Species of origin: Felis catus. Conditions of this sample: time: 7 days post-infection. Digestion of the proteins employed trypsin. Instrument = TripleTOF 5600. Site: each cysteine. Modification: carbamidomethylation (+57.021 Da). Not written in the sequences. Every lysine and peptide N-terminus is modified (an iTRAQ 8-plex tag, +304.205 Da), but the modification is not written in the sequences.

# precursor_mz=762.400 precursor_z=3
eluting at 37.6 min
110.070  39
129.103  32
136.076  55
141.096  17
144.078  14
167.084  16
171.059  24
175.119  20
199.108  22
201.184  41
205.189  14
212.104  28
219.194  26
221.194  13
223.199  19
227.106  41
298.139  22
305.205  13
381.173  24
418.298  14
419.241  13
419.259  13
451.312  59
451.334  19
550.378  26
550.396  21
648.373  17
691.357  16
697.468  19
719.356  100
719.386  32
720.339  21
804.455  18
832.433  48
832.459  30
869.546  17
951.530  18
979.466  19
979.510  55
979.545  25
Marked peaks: none made
Candidate sequences: none found
Observed mass: 2284.178 Da